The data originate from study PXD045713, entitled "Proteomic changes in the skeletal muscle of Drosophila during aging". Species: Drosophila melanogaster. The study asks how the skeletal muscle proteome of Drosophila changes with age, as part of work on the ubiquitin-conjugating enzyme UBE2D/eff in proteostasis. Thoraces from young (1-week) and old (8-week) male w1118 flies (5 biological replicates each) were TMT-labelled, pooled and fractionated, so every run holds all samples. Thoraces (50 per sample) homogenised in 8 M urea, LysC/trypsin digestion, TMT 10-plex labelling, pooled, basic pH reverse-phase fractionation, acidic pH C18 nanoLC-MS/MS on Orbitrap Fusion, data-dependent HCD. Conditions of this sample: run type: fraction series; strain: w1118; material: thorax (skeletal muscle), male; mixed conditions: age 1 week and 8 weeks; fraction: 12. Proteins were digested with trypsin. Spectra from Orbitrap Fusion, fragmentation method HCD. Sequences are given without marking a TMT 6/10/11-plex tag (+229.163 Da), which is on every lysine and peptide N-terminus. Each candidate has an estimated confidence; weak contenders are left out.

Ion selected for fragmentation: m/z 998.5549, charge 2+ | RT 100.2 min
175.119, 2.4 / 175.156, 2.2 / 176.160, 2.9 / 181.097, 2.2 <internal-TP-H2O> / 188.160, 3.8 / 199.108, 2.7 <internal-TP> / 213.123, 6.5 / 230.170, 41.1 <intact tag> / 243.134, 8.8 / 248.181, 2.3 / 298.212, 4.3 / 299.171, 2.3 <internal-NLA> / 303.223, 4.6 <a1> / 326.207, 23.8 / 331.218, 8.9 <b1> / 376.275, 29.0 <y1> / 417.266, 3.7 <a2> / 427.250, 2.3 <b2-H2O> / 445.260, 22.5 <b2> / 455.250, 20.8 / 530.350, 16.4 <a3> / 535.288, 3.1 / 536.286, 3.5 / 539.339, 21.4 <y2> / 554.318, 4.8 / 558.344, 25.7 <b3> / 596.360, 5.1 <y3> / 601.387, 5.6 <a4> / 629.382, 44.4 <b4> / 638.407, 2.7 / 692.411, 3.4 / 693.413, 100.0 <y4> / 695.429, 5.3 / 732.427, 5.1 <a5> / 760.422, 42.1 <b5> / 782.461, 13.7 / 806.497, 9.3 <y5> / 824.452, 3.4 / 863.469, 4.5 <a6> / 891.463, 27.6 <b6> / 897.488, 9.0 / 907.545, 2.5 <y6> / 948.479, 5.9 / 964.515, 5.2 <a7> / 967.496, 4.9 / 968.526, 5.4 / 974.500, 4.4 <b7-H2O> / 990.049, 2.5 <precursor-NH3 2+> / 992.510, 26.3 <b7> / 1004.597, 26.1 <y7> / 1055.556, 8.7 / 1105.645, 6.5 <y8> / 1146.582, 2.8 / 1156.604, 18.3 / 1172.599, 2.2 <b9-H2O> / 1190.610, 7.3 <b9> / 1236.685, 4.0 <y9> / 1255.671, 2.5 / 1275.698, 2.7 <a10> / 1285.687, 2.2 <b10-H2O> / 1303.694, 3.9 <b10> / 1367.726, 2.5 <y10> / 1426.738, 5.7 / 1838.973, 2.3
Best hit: TNLAMMTPTLPGYK
How sure: 99%
Modified residues: only the fixed ones | Molecular formula: C84[13C]8H152N18[15N]2O24S2 | Monoisotopic mass: 1995.0939 Da | Bonds covered: 13 of 13 | Source protein: Phosphoenolpyruvate carboxykinase [GTP] (Pepck2, Q7JXB5) | Residues: 309-322 | Taxon: Drosophila melanogaster | Neutral mass: 1995.095 Da